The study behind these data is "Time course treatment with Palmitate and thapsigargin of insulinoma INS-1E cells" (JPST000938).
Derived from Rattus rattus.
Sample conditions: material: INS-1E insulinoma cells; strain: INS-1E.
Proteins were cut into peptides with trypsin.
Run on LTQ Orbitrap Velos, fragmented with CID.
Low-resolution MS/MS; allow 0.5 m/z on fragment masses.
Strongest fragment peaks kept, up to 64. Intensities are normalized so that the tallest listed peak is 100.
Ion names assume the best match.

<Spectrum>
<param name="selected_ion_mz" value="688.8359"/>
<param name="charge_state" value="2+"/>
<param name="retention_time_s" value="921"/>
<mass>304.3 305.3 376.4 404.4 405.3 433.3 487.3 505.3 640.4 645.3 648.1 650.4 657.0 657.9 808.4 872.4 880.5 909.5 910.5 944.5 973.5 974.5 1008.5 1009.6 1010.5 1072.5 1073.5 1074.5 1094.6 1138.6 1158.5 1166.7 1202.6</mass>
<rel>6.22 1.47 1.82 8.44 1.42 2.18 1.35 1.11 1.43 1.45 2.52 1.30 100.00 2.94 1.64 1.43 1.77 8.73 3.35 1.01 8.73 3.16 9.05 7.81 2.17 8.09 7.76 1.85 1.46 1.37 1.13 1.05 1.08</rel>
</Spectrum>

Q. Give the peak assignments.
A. y2 +ER 304.3; y3 +E 433.3; y7 973.5; b1 +[iTRAQ8plex]-V 404.4; b5 944.5; b7 +EE 1202.6; b3-18 650.4; a1 376.4; a3 640.4; b1 isotope 405.3; y7 isotope 974.5

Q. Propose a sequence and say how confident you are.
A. [iTRAQ8plex]-VTYM[Oxidation]EEER
Reliability: 99%